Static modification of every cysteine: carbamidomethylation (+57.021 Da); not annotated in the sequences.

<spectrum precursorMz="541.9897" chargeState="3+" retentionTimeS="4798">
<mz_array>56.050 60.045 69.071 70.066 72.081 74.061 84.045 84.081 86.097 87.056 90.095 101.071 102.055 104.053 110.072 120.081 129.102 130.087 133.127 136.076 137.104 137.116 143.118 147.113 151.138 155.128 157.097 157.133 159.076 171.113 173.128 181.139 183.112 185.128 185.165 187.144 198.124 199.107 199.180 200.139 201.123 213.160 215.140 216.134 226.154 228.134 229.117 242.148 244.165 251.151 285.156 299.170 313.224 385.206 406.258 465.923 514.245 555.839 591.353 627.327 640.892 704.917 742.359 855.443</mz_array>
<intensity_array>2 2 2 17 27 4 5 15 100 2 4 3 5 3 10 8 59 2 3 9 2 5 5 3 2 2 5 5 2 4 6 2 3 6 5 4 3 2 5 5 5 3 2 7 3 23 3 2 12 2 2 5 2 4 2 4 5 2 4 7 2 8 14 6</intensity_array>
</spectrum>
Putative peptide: SKGAVAIADAIRGGLPK
Confidence in the match: good
Not ruled out: none
Mods: none
Molecular formula: C71H126N22O21
Mass error: +0.3 ppm
Cleavages seen: 7 of 16
From protein: Ran GTPase-activating protein 1 (RANGAP1, P46060)
Protein positions: 278-294
Protein's organism: Homo sapiens
Measured neutral mass: 1622.947 Da
Identified fragments: a1 at 60.045; imm P at 70.066; imm V at 72.081; y1^2+ at 74.061; imm K-17 at 84.081; imm L/I at 86.097; y1-18 at 129.102; y1-17 at 130.087; internal AV-28 at 143.118; y1 at 147.113; internal AI-28 at 157.133; internal AV at 171.113; internal AI at 185.128; b2-18 at 198.124; b2-17 at 199.107; b2 at 216.134; y2-18 at 226.154; internal GAV at 228.134; internal AVA at 242.148; y2 at 244.165; internal GAVA at 299.170; y8^2+ at 406.258; y11^2+ at 555.839; y12^2+ at 591.353; y13^2+ at 640.892; y15^2+ at 704.917

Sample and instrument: This sample is of Homo sapiens origin. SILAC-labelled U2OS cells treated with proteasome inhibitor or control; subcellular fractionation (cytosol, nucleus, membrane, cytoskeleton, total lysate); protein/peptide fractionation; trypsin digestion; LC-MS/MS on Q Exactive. Sample details: strain: U2OS; material: cells; extract: cytosolic fraction; method: SILAC labelling, Q Exactive. The protease here was trypsin. The fragments were produced by HCD.